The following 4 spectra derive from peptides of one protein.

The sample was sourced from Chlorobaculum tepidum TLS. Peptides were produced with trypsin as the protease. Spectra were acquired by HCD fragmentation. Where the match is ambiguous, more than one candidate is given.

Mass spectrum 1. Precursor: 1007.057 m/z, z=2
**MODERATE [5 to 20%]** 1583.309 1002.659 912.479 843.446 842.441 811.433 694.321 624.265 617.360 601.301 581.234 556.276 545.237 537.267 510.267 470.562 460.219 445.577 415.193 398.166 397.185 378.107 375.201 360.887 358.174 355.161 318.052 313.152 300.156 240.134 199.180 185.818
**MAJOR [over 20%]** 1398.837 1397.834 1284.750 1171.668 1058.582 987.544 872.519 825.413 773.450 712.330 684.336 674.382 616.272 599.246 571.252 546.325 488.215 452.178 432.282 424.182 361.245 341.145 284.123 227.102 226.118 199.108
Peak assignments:
y3: 361.245
y4: 432.282
y5: 546.325
y6: 617.360
y7: 674.382
y8: 773.450
y9: 872.519
y10: 987.544
y11: 1058.582
y12: 1171.668
y13: 1284.750
y14: 1397.834
b3: 226.118
b4: 355.161
b6: 616.272
b8: 842.441
b5-NH3: 452.178
b6-NH3: 599.246
b7-NH3: 712.330
b8-NH3: 825.413
int PE-CO: 199.108
int PE: 227.102
int GPE: 284.123
int LAD: 300.156
int PEN: 341.145
int ANAT: 358.174
int NFL: 375.201
int GPEN: 398.166
int PENF: 488.215
int PENFL: 601.301
b8+i: 843.446
y14+i: 1398.837
First choice: AGPENFLLLADVVGANATLK
Match confidence: 0.99

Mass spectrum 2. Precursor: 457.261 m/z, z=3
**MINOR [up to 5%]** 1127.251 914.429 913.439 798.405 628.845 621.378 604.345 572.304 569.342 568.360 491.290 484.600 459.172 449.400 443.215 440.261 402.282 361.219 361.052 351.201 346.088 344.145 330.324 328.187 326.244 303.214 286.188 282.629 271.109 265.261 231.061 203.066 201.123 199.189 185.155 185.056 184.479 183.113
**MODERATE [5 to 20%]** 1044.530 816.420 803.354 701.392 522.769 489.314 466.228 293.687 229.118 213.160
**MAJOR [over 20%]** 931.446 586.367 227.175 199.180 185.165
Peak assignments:
y2: 303.214
y3: 402.282
y4: 489.314
y5: 586.367
y5^2: 293.687
y6: 701.392
y6^2: 351.201
y7: 816.420
y8: 931.446
y8^2: 466.228
y9: 1044.530
y9^2: 522.769
y10^2: 572.304
y11^2: 628.845
b2: 227.175
b3: 326.244
y2-NH3: 286.188
y5-H2O: 568.360
y5-NH3: 569.342
y7-H2O: 798.405
y8-H2O: 913.439
y8-NH3: 914.429
a2: 199.180
int LV-CO: 185.165
int ID-CO: 201.123
int DD-CO: 203.066
int LV: 213.160
int ID: 229.118
int DD: 231.061
int VID: 328.187
int IDD: 344.145
int DDD: 346.088
int PSVR: 440.261
int VIDD: 443.215
int IDDD: 459.172
First choice: ILVIDDDPSVRK
Match confidence: 0.99

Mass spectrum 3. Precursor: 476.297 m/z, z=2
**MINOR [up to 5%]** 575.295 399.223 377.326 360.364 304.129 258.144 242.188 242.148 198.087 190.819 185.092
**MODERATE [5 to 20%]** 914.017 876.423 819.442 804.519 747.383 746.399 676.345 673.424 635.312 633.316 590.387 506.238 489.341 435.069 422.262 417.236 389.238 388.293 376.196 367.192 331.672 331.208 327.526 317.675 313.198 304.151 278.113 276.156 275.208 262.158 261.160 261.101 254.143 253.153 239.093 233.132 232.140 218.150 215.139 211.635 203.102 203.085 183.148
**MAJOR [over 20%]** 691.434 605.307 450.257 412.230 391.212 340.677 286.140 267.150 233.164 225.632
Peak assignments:
y2: 275.208
y3: 388.293
y4: 489.341
y5: 590.387
y6: 691.434
y7: 804.519
b2: 261.160
y6-H2O: 673.424
a2: 233.164
int TTT-H2O: 286.140
int TTT: 304.151
int ITTT: 417.236
First choice: FITTTLKK
Match confidence: 0.99

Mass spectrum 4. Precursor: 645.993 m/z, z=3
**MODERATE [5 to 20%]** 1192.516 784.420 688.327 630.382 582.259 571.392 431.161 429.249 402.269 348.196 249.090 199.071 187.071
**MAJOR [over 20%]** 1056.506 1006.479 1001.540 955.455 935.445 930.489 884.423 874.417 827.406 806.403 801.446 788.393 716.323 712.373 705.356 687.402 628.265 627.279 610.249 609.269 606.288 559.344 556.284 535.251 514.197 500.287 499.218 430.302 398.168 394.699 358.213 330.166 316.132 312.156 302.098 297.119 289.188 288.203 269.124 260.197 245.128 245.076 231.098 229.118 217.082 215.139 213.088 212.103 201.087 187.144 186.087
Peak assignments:
y2: 260.197
y3^2: 187.144
y4: 430.302
y5: 559.344
y6: 630.382
y7: 687.402
y8: 801.446
y9: 930.489
b4: 535.251
b5: 606.288
b6: 705.356
b7: 806.403
b8: 935.445
b9: 1006.479
y8-NH3: 784.420
b6-NH3: 688.327
b7-H2O: 788.393
b7-H2O^2: 394.699
int VTE-H2O: 312.156
int VTE: 330.166
First choice: KENYAVTEAENGAEGLIK
Match confidence: 0.99
Probably mixed in: M(ox)TTVDGLFTAGDGVGASGHK/3 at m/z 646.31, with b2 249.090, y6 556.284, y8 712.373, y9 827.406, y10 884.423, y11 955.455, y12 1056.506

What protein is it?
Response regulator (CT2061, H2VFJ0).

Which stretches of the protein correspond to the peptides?
ILVIDDDPSVRK (3-14), FITTTLKK (15-22), KENYAVTEAENGAEGLIK (22-39), AGPENFLLLADVVGANATLK (85-104).

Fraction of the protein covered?
Coverage = 57/120 residues = 48%.